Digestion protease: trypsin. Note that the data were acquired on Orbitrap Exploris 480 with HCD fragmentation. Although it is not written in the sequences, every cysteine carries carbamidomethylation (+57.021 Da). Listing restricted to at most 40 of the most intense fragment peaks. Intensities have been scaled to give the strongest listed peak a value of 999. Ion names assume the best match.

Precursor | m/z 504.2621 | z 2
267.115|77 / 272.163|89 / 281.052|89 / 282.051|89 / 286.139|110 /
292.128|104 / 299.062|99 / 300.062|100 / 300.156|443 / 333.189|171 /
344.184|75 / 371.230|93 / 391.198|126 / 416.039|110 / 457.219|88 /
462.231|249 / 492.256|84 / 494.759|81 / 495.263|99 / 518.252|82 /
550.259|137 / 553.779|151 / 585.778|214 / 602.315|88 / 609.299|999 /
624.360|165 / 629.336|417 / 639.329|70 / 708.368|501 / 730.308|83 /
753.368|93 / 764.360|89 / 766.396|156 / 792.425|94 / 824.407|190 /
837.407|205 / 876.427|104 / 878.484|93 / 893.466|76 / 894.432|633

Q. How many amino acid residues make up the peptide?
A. 9 residues in total.

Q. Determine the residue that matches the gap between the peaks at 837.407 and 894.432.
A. Here the gap is 57.025, a match for glycine (G) with its residue mass of 57.021.

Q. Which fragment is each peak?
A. 333.189 y3 +TGR; 462.231 y4 +E; 609.299 y5 +F; 708.368 y6 +V; 837.407 y7 +E; 894.432 y8 +G; 300.156 b3 +LGE; 876.427 y8-H2O; 272.163 a3; 286.139 int GEV

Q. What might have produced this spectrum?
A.
* LGEVFETGR (99%)

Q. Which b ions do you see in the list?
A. b3.

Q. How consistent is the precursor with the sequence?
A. The m/z should be 504.2615 in theory, so the error is +1.3 ppm.

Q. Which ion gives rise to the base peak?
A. You are looking at y5 at m/z 609.299, which corresponds to the last 5 residues (FETGR), charge 1+.